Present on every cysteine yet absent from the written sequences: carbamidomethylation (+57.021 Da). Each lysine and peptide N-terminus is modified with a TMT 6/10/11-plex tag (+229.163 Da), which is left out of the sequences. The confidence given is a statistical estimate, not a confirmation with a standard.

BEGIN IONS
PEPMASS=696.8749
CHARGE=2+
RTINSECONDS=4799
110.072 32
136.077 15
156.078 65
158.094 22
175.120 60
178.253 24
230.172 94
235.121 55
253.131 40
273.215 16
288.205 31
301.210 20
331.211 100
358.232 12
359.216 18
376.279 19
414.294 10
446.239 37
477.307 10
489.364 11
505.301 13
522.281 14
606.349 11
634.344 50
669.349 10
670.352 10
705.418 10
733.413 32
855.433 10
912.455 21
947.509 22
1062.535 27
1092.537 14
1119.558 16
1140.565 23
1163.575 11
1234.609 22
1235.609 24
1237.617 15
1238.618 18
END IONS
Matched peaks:
- y1, 175.120
- y3, 331.211
- y4, 446.239
- y10, 1092.537
- b1, 301.210
- b2, 358.232
- b3, 505.301
- b4, 634.344
- b5, 733.413
- b7, 947.509
- b8, 1062.535
- b9, 1119.558
- y1-NH3, 158.094
- a1, 273.215
- a3, 477.307
- a4, 606.349
- a5, 705.418
- intact tag, 230.172
Peptide call: AGFEVVDDGVR
Probability: 0.99
Could also be: none close
Mods: only the fixed ones | Calculated monoisotopic mass: 1391.7248 Da | Bond coverage: 9 of 10 | Source protein: Beta-lactamase domain protein (Dhaf_1187, B8G130) | Position in protein: 361-371 | Neutral mass: 1391.735 Da | Order not fixed by the main ion series: V6-D7

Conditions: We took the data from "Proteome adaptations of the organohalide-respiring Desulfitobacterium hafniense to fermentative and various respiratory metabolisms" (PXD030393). The sample was prepared from Desulfitobacterium hafniense DCB-2. Sample details: strain: DCB-2; material: cells; extract: OFF-Gel peptide fraction; fraction: 01. The peptides come from proteins digested with trypsin. Setup: Orbitrap Fusion Lumos, HCD.